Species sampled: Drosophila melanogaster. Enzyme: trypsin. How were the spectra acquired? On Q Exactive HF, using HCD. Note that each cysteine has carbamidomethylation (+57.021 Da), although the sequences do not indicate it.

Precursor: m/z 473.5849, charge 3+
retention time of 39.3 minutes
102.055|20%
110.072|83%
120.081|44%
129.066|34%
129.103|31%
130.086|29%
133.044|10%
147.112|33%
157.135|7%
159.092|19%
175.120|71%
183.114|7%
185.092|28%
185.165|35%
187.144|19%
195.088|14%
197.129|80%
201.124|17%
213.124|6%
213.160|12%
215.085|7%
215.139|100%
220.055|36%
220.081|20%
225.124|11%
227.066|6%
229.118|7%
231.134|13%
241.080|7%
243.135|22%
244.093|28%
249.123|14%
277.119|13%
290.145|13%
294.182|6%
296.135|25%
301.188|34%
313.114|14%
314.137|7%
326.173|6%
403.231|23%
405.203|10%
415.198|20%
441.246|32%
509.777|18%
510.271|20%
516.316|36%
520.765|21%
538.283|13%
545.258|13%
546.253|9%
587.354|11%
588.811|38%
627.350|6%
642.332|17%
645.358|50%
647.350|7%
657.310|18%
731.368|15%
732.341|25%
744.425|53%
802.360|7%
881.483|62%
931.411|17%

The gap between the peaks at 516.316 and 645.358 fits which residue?
The spacing of 129.042 matches glutamate (E), whose residue mass is 129.043.

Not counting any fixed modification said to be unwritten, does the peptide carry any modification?
No reportable modification.

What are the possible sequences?
EITGHHVELLDR, secure

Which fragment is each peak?
- a(1), 102.06
- H immonium, 110.07
- y(1), 175.12
- int. GH, 195.09
- int. VE-CO, 201.12
- a(2), 215.14
- b(2)-H2O, 225.12
- int. VE, 229.12
- b(2), 243.14
- y(2), 290.15
- int. TGH, 296.14
- b(3)-H2O, 326.17
- y(3), 403.23
- y(7)²⁺, 441.25
- y(8)²⁺, 509.78
- y(4), 516.32
- y(9)²⁺, 538.28
- y(10)²⁺, 588.81
- y(5)-H2O, 627.35
- y(5), 645.36
- b(6)-H2O, 657.31
- y(6), 744.43
- y(7), 881.48

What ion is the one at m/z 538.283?
m/z 538.283 represents y(9)²⁺, namely the last 9 residues (GHHVELLDR), charge 2+.

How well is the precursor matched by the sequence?
The theoretical m/z is 473.5844, which gives an error of +1.1 ppm.

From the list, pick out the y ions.
y1, y2, y3, y4, y5, y6, y7, y8, y9 and y10.

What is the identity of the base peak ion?
m/z 215.139 corresponds to a(2), i.e. the first 2 residues (EI), charge 1+, minus CO.